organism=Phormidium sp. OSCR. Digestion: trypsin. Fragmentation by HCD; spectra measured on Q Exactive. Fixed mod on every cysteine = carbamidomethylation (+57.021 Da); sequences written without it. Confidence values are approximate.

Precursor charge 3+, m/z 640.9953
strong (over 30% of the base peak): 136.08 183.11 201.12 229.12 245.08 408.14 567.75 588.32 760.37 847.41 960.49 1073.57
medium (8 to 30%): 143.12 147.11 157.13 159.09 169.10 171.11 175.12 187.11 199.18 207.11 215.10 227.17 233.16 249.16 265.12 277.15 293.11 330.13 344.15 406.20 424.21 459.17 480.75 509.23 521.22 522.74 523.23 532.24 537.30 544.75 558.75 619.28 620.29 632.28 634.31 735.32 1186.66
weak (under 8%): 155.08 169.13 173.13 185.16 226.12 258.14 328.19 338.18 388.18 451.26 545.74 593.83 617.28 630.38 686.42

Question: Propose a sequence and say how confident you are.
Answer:
  LDVDEYLILSGDHLYR	99%

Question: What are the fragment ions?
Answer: 136.08 is immonium Y, 175.12 is y1, 187.11 is internal-DV-CO, 199.18 is internal-LI-CO, 201.12 is a2, 215.10 is internal-DV, 227.17 is internal-LI, 229.12 is b2, 245.08 is internal-DE, 249.16 is internal-YL-CO, 258.14 is internal-LSG, 265.12 is internal-EY-CO, 277.15 is internal-YL, 293.11 is internal-EY, 328.19 is b3, 330.13 is internal-DVD, 338.18 is y2, 344.15 is internal-VDE, 388.18 is internal-EYL-H2O, 406.20 is internal-EYL, 408.14 is internal-DEY, 424.21 is y7^2+, 451.26 is y3, 459.17 is internal-DVDE, 480.75 is y8^2+, 521.22 is internal-DEYL, 537.30 is y9^2+, 588.32 is y4, 593.83 is y10^2+, 735.32 is b6, 760.37 is y6, 847.41 is y7, 960.49 is y8, 1073.57 is y9, 1186.66 is y10

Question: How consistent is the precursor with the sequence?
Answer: Calc. m/z 640.9949, error +0.6 ppm.